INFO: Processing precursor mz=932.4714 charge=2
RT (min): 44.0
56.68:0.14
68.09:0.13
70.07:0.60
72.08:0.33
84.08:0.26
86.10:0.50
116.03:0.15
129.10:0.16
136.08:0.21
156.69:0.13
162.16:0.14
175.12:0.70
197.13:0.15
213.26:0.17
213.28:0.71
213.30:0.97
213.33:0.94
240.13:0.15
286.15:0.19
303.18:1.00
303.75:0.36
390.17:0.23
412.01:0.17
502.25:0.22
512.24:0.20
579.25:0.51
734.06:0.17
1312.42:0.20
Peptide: GDSYRPVIFVNSPEQR (tentative)
Measured neutral mass: 1862.928 Da
Annotated peaks:
56.68:0.14 = ?
68.09:0.13 = ?
70.07:0.60 = immonium P
72.08:0.33 = immonium V
84.08:0.26 = ?
86.10:0.50 = immonium L/I
116.03:0.15 = ?
129.10:0.16 = ?
136.08:0.21 = immonium Y
156.69:0.13 = ?
162.16:0.14 = ?
175.12:0.70 = y1
197.13:0.15 = internal PV
213.26:0.17 = ?
213.28:0.71 = ?
213.30:0.97 = ?
213.33:0.94 = ?
240.13:0.15 = ?
286.15:0.19 = y2-NH3
303.18:1.00 = y2
303.75:0.36 = ?
390.17:0.23 = ?
412.01:0.17 = ?
502.25:0.22 = ?
512.24:0.20 = y4-NH3
579.25:0.51 = b5
734.06:0.17 = ?
1312.42:0.20 = ?

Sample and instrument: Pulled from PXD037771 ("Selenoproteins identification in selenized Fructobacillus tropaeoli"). The specimen is from Fructobacillus tropaeoli. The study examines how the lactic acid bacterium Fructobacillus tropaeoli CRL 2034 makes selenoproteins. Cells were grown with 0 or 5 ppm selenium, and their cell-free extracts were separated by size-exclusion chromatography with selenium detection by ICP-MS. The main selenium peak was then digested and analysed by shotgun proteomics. The sample: strain: CRL 2034; material: cell-free extract; medium: MRSf; time: 24 h growth; extract: size-exclusion chromatography selenium peak fraction, trypsin digest. Digestion protease: trypsin. Which instrument and fragmentation? Q Exactive HF and HCD.